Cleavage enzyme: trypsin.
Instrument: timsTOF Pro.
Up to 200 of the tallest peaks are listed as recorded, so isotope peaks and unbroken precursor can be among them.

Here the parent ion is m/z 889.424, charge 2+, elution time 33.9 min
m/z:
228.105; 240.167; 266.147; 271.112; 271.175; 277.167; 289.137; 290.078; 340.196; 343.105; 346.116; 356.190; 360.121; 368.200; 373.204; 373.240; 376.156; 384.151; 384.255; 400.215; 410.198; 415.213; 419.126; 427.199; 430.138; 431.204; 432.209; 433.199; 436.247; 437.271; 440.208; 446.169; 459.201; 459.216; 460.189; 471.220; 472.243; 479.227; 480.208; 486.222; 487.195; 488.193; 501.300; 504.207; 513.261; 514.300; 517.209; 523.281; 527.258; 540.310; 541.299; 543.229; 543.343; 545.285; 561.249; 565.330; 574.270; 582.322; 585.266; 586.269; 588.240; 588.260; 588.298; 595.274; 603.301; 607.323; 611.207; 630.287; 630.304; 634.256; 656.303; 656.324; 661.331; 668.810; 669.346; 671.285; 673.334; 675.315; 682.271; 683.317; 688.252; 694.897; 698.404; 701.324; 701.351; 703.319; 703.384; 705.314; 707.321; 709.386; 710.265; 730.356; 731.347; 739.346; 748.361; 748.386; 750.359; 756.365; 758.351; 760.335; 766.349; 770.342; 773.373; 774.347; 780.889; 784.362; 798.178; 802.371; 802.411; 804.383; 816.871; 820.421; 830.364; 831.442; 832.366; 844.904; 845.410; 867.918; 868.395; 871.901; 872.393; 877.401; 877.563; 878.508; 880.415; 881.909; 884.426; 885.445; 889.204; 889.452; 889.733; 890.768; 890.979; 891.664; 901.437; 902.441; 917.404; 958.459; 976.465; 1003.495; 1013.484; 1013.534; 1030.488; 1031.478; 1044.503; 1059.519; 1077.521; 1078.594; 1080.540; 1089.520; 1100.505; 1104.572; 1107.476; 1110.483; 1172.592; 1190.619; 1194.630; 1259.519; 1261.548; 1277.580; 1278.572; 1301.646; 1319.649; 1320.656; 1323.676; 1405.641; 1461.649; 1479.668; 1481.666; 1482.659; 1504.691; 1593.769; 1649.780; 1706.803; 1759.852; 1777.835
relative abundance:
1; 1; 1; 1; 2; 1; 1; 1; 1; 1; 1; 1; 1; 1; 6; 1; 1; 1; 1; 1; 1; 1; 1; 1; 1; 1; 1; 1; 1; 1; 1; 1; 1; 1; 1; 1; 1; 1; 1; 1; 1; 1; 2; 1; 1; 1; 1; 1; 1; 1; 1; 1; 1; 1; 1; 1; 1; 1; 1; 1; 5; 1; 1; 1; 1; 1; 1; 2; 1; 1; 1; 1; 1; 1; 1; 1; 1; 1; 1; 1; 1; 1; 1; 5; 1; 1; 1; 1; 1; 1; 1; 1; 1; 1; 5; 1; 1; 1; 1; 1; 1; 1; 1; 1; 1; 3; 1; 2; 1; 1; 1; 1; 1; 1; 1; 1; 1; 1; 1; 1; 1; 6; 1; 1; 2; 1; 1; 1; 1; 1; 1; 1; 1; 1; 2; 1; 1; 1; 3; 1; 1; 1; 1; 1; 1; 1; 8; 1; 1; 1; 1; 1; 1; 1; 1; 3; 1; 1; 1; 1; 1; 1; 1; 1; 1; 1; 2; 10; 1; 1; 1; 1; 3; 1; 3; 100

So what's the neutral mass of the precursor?
1776.833 Da, found by subtracting 1.00728 from the m/z and multiplying the difference by 2.

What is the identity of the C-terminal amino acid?
Lysine, K.

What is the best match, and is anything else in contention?
  AGGIC[Carbamidomethyl]ELTVESC[Carbamidomethyl]KPEK (prob. 99%)

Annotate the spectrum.
1777.835: precursor+, 1479.668: y12+, 1077.521: y9+, 373.204: y3+, 877.401: y7+, 588.240: b6+, 701.324: b7+, 748.361: y6+, 1190.619: y10+, 1649.780: y14+, 784.362: b8-H2O+, 976.465: y8+, 901.437: b9+, 501.300: y4+, 1461.649: y12-H2O+, 802.371: b8+, 880.415: precursor-H2O++, 661.331: y5+, 902.441: b9+ 13C, 1706.803: y15+, 459.201: b5+, 673.334: a7+, 683.317: b7-H2O+, 703.319: b13++, 1319.649: y11+, 731.347: y6-NH3+, 431.204: a5+, 845.410: y15-H2O++ 13C, 504.207: C[Carbamidomethyl]ELT internal, 1059.519: y9-H2O+, 1301.646: y11-H2O+, 844.904: y15-H2O++, 1030.488: b10+, 1259.519: b12-H2O+, 432.209: a5+ 13C, 730.356: y6-H2O+, 1172.592: y10-H2O+, 816.871: y14-NH3++, 958.459: y8-H2O+, 1405.641: b13+

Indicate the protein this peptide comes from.
CD59 glycoprotein-like (ly97.3, A0A8D0D283, Sander lucioperca), residues 73 to 88.